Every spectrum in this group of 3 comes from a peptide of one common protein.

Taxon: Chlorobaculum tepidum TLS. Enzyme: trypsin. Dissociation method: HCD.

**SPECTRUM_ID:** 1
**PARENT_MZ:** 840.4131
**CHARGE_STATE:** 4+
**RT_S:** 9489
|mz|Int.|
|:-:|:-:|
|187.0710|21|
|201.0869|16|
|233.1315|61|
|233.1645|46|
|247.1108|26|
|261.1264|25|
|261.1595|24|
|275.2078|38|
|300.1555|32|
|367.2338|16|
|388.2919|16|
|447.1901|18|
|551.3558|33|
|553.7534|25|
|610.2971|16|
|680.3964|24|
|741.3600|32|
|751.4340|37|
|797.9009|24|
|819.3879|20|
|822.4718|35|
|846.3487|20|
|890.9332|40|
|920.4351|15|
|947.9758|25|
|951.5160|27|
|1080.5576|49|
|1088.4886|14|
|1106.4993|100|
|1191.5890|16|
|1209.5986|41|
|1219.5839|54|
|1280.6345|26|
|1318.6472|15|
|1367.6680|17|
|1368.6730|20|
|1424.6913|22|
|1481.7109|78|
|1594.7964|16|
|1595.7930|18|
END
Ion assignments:
275.2078 y2
388.2919 y3
551.3558 y4
680.3964 y5
751.4340 y6
822.4718 y7
951.5160 y8
1080.5576 y9
1209.5986 y10
1280.6345 y11
1367.6680 y12
1424.6913 y13
1481.7109 y14
741.3600 y14(2+)
1594.7964 y15
797.9009 y15(2+)
890.9332 y17(2+)
261.1595 b2
819.3879 b7
920.4351 b8
1106.4993 b10
553.7534 b10(2+)
1219.5839 b11
610.2971 b11(2+)
1318.6472 b12
1191.5890 y10-H2O
1088.4886 b10-H2O
233.1645 a2
187.0710 int. EG
201.0869 int. AE
233.1315 int. M[+15.9949]I-CO
247.1108 int. VM[+15.9949]
261.1264 int. M[+15.9949]I
300.1555 int. EGL
447.1901 int. M[+15.9949]IGE
1368.6730 y12 isotope
1595.7930 y15 isotope
Peptide matches:
- LFAKDDETEGLVM[+15.9949]IGEIGGSAEEEAAEYIKK (99%)

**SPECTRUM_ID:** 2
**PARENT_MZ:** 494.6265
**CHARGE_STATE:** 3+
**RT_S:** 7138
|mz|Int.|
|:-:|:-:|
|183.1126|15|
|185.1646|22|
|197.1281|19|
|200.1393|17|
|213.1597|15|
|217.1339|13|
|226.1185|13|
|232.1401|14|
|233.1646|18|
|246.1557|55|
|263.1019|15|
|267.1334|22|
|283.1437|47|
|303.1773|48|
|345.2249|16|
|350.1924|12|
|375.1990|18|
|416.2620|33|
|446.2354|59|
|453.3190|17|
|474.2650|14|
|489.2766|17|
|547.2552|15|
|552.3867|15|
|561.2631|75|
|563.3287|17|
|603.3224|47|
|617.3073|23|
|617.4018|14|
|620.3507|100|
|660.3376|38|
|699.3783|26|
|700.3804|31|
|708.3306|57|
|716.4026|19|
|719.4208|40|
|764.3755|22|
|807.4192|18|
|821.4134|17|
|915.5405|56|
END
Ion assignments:
232.1401 y2
303.1773 y3
416.2620 y4
563.3287 y5
620.3507 y6
719.4208 y7
915.5405 y9
603.3224 y6-NH3
283.1437 a2
453.3190 int. KKPV
Peptide matches:
- YFKKPVVGFIAGR (99%)

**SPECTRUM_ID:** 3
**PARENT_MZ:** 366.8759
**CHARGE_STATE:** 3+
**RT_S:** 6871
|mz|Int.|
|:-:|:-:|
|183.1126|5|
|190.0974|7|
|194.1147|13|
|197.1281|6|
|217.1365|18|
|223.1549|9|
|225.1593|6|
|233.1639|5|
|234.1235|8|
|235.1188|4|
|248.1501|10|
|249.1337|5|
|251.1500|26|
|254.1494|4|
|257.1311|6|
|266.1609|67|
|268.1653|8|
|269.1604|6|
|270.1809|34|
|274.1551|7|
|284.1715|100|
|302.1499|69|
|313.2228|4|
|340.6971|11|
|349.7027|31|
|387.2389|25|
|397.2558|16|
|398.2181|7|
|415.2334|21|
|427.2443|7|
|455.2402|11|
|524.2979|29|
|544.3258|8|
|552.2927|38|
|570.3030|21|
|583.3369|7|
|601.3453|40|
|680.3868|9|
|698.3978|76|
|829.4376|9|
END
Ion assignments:
284.1715 y2
397.2558 y3
544.3258 y4
601.3453 y5
698.3978 y6
349.7027 y6(2+)
829.4376 y7
270.1809 b3
266.1609 y2-H2O
302.1499 int. PGF
398.2181 int. FIH
415.2334 int. PGFI
455.2402 int. GFIH
552.2927 int. PGFIH
Peptide matches:
- VGIMPGFIHK (99%)

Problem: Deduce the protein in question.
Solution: Succinate--CoA ligase [ADP-forming] subunit alpha (sucD, Q8KFQ3).

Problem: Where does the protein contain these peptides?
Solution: VGIMPGFIHK (144-153), LFAKDDETEGLVMIGEIGGSAEEEAAEYIKK (203-233), YFKKPVVGFIAGR (234-246).

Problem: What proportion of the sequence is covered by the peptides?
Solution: 54 out of 300 residues (18%).